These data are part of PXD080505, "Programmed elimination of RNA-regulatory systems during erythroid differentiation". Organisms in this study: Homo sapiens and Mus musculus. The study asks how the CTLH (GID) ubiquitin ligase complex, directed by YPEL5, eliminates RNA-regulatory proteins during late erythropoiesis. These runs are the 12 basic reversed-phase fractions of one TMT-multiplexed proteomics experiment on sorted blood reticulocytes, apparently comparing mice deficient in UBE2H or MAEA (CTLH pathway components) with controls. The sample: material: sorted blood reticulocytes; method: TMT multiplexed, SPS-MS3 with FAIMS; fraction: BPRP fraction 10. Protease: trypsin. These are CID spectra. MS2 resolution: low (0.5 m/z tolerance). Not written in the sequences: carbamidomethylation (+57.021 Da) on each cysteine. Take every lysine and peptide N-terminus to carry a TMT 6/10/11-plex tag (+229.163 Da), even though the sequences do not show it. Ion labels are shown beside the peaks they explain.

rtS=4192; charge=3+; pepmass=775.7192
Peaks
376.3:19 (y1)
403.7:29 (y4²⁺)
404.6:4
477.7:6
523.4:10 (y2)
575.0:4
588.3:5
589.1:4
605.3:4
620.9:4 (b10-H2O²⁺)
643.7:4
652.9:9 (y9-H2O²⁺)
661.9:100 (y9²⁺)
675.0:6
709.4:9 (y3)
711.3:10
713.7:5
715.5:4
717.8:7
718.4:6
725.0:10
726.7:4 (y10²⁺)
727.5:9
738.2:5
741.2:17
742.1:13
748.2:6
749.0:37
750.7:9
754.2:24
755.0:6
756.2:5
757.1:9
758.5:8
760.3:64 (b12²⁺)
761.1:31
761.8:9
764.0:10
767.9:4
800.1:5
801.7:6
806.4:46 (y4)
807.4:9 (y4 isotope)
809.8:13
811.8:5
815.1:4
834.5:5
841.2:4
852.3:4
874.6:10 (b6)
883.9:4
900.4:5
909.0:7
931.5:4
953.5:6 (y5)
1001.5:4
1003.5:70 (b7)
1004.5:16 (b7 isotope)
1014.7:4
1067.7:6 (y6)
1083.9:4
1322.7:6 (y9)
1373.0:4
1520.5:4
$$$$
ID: NGDNMLEPSANM[Oxidation]PWFK
Confidence: confident
Not ruled out: none
Precursor mass error: +1.0 ppm
Intensity explained: 53%
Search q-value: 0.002
Termini: one end was not made by the enzyme
Stretches of unproven order: N1-L6, P8-A10